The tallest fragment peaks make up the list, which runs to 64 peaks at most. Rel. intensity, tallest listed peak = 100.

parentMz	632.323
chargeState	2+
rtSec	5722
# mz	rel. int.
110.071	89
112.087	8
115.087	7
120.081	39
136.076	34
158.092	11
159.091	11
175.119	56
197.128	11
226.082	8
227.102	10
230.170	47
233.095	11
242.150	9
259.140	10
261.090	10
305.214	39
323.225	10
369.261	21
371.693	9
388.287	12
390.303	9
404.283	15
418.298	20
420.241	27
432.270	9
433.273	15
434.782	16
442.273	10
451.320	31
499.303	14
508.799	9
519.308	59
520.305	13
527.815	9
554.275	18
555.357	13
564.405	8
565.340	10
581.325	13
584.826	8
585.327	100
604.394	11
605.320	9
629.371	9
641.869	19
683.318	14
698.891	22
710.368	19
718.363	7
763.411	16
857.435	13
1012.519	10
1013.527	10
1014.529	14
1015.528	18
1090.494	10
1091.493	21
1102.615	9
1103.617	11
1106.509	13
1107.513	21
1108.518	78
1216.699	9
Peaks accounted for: 112.087 -> imm(R-NH3); 120.081 -> imm(F); 158.092 -> y1-NH3; 175.119 -> y1; 259.140 -> y2-NH3; 305.214 -> intact tag; 554.275 -> y4; 581.325 -> b2; 683.318 -> y5; 710.368 -> b3; 857.435 -> b4
Matches:
1) [TMTpro]-FEEFMTR (confidence 0.98)
Modified residues: a TMTpro tag on the N-terminus; Molecular formula: C51[13C]7H87N11[15N]2O16S; Monoisotopic mass: 1262.6290 Da; Intensity explained: 19%; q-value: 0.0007

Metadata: Source organism: Homo sapiens. Enzyme used for proteolysis: trypsin. Instrument = Orbitrap Exploris 480; fragmentation = HCD.